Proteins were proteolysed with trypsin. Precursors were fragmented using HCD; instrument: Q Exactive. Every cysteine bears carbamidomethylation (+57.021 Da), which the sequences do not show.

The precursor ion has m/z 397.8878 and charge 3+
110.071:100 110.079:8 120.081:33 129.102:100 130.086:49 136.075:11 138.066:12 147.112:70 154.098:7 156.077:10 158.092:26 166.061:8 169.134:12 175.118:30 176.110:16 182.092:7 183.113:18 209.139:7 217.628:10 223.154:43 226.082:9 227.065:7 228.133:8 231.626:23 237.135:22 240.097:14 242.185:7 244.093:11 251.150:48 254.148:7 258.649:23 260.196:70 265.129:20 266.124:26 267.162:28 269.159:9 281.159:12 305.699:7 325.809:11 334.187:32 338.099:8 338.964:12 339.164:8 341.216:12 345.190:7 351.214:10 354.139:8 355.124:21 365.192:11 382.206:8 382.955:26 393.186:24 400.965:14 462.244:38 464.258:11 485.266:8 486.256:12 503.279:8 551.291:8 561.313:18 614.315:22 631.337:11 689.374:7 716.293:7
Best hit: PVHQVQQDLK
How sure: confident
Molecular formula: C52H86N16O16; Monoisotopic mass: 1190.6408 Da; Precursor error: +0.7 ppm; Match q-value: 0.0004; Observed mass: 1190.642 Da; Order not shown by the fragments: P1-H3, Q7-D8
Peak assignments:
ion	m/z
y1	147.112
y2	260.196
y4	503.279
y5	631.337
b3	334.187
b4	462.244
b4++	231.626
b5	561.313
b5++	281.159
b6	689.374
b6++	345.190
y1-H2O	129.102
y1-NH3	130.086
y2-H2O	242.185
y4-H2O	485.266
y4-NH3	486.256
y5-NH3	614.315
a2	169.134
int. VHQ	365.192
int. VHQV	464.258
imm(H)	110.071